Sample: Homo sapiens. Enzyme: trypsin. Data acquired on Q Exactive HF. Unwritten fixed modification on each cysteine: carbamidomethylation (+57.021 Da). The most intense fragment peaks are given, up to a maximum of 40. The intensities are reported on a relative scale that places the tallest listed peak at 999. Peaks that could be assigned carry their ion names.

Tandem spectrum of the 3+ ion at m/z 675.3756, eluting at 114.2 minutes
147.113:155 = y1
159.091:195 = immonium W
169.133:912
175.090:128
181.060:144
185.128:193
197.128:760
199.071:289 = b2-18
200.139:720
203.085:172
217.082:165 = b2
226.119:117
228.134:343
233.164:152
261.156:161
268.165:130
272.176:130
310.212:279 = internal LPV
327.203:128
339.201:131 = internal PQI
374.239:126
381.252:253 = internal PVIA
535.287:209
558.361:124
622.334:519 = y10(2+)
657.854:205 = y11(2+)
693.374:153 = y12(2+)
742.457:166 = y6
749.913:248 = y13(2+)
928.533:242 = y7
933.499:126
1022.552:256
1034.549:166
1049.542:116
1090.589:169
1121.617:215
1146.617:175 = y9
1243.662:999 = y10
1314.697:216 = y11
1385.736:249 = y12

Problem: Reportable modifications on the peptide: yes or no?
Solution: None to report.

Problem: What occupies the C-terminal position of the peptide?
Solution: Lysine, K.

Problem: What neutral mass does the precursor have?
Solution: 2023.105 Da, where the mass equals 3 times (m/z − 1.00728).

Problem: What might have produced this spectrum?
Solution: ESLPVIAAPSMWTRPQIK
Chance of being right: 99%

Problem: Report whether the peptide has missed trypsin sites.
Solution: Zero missed sites.

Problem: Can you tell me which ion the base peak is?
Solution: The ion at m/z 1243.662 is y10, corresponding to the last 10 residues (PSMWTRPQIK), charge 1+.